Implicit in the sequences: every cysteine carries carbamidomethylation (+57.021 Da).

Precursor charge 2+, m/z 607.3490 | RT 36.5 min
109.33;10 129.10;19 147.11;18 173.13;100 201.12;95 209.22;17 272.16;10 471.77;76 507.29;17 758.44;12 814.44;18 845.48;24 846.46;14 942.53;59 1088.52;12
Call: SLAPSLLDRNK
Est. probability: 99%
Next best: -
PTMs: none | Chemical formula: C52H92N16O17 | Matched intensity: 86% | Cleavages seen: 5 of 10 | Measured neutral mass: 1212.683 Da
Annotated peaks: 129.10 -> y1-H2O; 147.11 -> y1; 173.13 -> a2; 201.12 -> b2; 272.16 -> b3; 471.77 -> y8++; 507.29 -> y9++; 758.44 -> y6; 845.48 -> y7; 942.53 -> y8

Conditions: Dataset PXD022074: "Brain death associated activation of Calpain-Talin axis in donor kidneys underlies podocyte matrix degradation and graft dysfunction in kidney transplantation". Sample source (organism): Homo sapiens. The sample: run type: fraction series; material: kidney cortex biopsy, pooled; fraction: gel slice 24. The enzyme used for digestion was trypsin. The peptides were measured on Q Exactive HF.